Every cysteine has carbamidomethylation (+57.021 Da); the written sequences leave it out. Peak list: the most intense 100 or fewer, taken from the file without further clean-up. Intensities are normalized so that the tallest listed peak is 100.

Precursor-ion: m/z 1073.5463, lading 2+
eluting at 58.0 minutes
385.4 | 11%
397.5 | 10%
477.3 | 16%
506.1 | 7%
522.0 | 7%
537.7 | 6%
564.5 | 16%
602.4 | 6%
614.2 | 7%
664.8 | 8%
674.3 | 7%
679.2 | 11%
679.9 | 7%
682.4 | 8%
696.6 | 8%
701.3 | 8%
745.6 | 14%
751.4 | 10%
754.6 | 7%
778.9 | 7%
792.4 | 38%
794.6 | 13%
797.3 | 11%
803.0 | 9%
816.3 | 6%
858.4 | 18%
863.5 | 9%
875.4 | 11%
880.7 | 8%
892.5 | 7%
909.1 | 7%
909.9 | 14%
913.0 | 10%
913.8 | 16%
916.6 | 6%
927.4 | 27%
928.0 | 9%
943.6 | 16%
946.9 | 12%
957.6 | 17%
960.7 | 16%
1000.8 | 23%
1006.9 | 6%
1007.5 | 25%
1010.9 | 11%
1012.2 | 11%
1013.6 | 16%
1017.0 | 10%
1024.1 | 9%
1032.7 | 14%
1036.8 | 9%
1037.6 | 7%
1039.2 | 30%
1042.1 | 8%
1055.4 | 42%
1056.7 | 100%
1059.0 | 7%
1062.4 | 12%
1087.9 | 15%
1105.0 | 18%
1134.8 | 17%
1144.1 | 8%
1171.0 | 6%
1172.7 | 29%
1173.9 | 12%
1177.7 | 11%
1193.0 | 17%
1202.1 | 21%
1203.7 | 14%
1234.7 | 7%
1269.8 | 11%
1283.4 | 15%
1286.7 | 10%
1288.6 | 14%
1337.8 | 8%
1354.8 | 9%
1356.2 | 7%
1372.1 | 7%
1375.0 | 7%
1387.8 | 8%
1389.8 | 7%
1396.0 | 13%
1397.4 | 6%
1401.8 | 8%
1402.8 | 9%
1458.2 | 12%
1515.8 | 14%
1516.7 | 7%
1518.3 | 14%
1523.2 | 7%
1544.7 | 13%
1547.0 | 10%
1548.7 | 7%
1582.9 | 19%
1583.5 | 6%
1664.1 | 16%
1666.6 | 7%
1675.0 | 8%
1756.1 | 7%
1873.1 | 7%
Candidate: LLQENFDNVPLALDTANMK, probability 0.99
Monoisotopic mass: 2145.0776 Da
From protein: Carbon monoxide dehydrogenase (acsE, A0A0U3EME7)
Organism: Eubacterium limosum
Observed mass: 2145.078 Da
Fragment matches: b9-NH3 or y10-NH3 at 1056.7; b9-H2O at 1055.4; y7 at 792.4; y11 at 1172.7; b14 at 1582.9; b8-NH3 at 957.6; y5 at 564.5; y17++ at 960.7; b6 at 745.6; y11 13C at 1173.9; y6 at 679.2; y18++ at 1017.0; y12 at 1286.7; y8 at 863.5; b12 at 1354.8; b12-NH3 at 1337.8; y13 at 1401.8; y13++ at 701.3; y14 at 1548.7

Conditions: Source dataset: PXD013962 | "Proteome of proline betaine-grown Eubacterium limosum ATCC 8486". The material is from Eubacterium limosum. Proteins were subjected to digestion with trypsin. The peptides were measured on Orbitrap Fusion. Expect fragment mass errors of up to 0.5 m/z.